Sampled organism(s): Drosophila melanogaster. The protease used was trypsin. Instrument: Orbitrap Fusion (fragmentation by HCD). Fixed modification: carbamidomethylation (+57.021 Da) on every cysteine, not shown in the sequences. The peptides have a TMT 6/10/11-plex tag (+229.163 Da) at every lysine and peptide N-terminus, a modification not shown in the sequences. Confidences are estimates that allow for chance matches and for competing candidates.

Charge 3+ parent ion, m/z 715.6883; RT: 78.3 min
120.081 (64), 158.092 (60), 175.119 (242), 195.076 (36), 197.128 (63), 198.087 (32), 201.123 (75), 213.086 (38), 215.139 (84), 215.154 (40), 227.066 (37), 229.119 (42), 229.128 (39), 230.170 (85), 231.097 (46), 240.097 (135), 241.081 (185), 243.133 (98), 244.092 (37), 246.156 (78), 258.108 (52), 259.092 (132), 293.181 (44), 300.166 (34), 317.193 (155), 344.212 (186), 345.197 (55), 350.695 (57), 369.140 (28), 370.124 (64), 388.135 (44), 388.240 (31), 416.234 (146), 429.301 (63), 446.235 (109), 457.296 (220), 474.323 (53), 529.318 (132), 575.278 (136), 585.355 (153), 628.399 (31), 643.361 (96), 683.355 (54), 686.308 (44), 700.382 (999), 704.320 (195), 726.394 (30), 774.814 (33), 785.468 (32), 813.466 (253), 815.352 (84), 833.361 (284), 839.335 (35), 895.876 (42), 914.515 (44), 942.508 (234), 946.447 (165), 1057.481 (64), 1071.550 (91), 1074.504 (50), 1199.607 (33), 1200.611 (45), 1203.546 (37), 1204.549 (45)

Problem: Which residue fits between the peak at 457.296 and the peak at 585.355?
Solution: The step is 128.059; glutamine (Q) has residue mass 128.059 and matches it.

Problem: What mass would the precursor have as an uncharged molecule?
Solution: A neutral mass of 2144.043 Da follows from (m/z − 1.00728) × 3.

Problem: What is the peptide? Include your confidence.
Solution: NIQDLEEQLEEEEAAR - almost certain, 99%

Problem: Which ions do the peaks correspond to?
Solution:
y1	175.119
y2	246.156
y3	317.193
y4	446.235
y5	575.278
y6	704.320
y7	833.361
y8	946.447
y9	1074.504
y10	1203.546
b1	344.212
b2	457.296
b3	585.355
b4	700.382
b5	813.466
b6	942.508
b7	1071.550
b8	1199.607
y1-NH3	158.092
y2-NH3	229.128
y3-NH3	300.166
y6-H2O	686.308
y7-H2O	815.352
y9-NH3	1057.481
b4-NH3	683.355
a2	429.301
a5	785.468
a6	914.515
int(DL-CO)	201.123
int(LE-CO)	215.139
int(DL)	229.119
int(EE-CO)	231.097
int(EQ-H2O)	240.097
int(EE-H2O)	241.081
int(LE)	243.133
int(QD)	244.092
int(EQ)	258.108
int(EE)	259.092
int(EEE-H2O)	370.124
int(EEE)	388.135
intact tag	230.170
b8 iso1	1200.611
y10 iso1	1204.549

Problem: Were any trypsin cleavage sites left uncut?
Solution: No missed sites.

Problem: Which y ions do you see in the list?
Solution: y1, y2, y3, y4, y5, y6, y7, y8, y9 and y10.